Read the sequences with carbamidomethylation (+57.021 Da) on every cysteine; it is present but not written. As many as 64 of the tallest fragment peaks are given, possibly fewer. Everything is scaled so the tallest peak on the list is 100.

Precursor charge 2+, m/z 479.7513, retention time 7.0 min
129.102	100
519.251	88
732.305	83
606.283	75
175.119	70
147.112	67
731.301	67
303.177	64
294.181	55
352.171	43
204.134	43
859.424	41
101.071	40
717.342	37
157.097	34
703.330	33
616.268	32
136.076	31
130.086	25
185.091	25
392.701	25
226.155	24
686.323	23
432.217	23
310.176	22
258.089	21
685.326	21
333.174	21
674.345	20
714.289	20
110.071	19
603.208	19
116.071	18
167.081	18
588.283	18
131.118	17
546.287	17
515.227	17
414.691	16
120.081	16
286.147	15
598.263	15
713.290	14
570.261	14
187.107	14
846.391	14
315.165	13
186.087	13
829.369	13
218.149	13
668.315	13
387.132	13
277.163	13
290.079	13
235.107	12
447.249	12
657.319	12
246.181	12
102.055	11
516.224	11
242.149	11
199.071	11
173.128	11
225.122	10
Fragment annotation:
m/z 129.102: a2
m/z 147.112: y1
m/z 204.134: y2
m/z 859.424: y8
m/z 101.071: imm Q
m/z 157.097: b2
m/z 130.086: y1-NH3
m/z 392.701: y7-H2O²⁺
m/z 333.174: y3
m/z 674.345: y6
m/z 546.287: y5
m/z 187.107: y2-NH3
m/z 315.165: y3-H2O
m/z 657.319: y6-NH3
m/z 102.055: imm E
Candidate sequences:
1. VGQQNVEGK	very high
Mods: none | Theoretical neutral mass: 957.4880 Da | Share of listed intensity explained: 28% | Bonds covered: 7 of 8 | Observed mass: 957.488 Da | Order not fixed by the main ion series: N5-V6

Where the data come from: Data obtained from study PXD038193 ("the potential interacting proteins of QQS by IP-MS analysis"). This one is from Arabidopsis thaliana. The sample: material: anthers; time: flower stage 12-15; genotype: QQS overexpression (35S:QQS-GFP); extract: anti-GFP immunoprecipitation. The digest was prepared with trypsin. For these measurements the instrument was LTQ and fragmentation was done by HCD.